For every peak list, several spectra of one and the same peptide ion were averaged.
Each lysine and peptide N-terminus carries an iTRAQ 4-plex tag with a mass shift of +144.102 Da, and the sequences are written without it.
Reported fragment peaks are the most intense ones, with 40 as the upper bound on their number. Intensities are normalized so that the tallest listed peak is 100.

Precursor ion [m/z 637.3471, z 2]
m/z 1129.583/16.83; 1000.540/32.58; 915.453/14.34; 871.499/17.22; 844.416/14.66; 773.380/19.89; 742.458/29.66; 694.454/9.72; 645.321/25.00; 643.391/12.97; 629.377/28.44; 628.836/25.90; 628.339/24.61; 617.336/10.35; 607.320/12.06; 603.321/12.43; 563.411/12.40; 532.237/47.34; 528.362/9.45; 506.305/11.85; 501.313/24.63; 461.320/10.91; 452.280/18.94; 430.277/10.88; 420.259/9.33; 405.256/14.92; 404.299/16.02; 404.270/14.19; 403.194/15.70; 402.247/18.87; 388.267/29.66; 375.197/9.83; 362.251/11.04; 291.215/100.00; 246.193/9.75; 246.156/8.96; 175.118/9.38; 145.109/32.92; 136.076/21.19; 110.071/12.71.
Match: EEELQAALAR
Confidence: very strong, 99%
Modifications: only the fixed ones; Elemental formula: C51[13C]3H92N15[15N]O19; Monoisotopic mass: 1272.6796 Da; Bond coverage: 9 of 9; Order not fixed by the main ion series: none
What each peak is:
175.118,y1
246.156,y2
430.277,y4
501.313,y5
629.377,y6
742.458,y7
871.499,y8
1000.540,y9
403.194,b2
532.237,b3
645.321,b4
773.380,b5
844.416,b6
915.453,b7
375.197,a2
628.339,precursor-H2O++
628.836,precursor-NH3++
145.109,whole tag

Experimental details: The analysed material came from Plasmodium falciparum. Fragmentation by HCD.